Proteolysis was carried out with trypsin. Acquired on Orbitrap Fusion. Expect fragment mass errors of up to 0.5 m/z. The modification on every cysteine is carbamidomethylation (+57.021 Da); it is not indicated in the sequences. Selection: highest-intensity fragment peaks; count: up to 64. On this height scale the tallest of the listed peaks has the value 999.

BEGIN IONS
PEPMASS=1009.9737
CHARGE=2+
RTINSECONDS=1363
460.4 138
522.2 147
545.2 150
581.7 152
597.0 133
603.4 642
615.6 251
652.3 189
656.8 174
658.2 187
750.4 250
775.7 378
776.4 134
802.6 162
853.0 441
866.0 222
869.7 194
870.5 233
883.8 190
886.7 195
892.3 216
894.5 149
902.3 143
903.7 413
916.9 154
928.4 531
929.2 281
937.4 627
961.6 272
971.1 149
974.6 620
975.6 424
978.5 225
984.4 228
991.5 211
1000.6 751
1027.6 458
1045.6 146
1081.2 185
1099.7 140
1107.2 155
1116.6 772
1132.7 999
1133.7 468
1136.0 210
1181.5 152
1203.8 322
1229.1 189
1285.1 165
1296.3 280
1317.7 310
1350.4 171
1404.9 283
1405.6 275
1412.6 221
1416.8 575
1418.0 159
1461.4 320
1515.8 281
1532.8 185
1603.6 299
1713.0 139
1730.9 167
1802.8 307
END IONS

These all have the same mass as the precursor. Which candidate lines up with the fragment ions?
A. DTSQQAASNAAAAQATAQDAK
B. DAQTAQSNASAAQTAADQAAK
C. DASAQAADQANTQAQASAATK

Best fit: B
b and y ions matched: 8 for A, 18 for B and 5 for C.

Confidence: 99%
Explained peaks: 603.4 y6; 615.6 b6; 775.7 y8; 802.6 y17++; 853.0 y18++; 869.7 b9-H2O; 870.5 b9-NH3; 903.7 y9; 974.6 y10 or b10; 1000.6 p-H2O++; 1027.6 b11-H2O; 1045.6 y11 or b11; 1099.7 b12-NH3; 1116.6 b12; 1132.7 y12; 1133.7 y12 M+1; 1203.8 y13; 1317.7 y14; 1404.9 y15; 1416.8 b15; 1515.8 y16-NH3; 1532.8 y16; 1713.0 b18-H2O; 1730.9 b18